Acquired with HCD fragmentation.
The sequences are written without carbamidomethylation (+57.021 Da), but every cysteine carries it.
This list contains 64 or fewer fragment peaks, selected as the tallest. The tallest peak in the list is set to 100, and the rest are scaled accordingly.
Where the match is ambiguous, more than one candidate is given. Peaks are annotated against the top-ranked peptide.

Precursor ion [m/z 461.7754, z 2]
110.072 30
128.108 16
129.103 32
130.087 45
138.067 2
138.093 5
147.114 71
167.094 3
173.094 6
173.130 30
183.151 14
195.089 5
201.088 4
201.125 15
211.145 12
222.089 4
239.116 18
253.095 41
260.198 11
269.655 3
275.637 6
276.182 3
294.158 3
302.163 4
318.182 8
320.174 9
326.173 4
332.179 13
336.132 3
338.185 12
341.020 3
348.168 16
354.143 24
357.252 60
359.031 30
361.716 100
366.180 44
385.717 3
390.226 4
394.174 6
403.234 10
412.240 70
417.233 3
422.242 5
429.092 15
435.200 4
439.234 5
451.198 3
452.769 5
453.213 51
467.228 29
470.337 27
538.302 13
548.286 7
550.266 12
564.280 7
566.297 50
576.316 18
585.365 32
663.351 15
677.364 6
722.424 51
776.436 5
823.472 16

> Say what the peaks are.
147.114: y1 | 260.198: y2 | 357.252: y3 | 470.337: y4 | 585.365: y5 | 722.424: y6 | 361.716: y6++ | 823.472: y7 | 412.240: y7++ | 201.125: b2 | 338.185: b3 | 453.213: b4 | 566.297: b5 | 663.351: b6 | 332.179: b6++ | 776.436: b7 | 129.103: y1-H2O | 130.087: y1-NH3 | 403.234: y7-H2O++ | 320.174: b3-H2O | 435.200: b4-H2O | 548.286: b5-H2O | 173.130: a2 | 538.302: a5 | 452.769: p-H2O++ | 183.151: internal-IP-CO | 211.145: internal-IP | 239.116: internal-TH | 253.095: internal-HD | 326.173: internal-DIP | 336.132: internal-THD-H2O | 354.143: internal-THD | 366.180: internal-HDI | 467.228: internal-THDI | 110.072: imm. H

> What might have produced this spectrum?
VTHDIPIK [confident, 99%]

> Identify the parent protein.
Checkpoint protein HUS1 (HUS1, O60921), residues 129 to 136.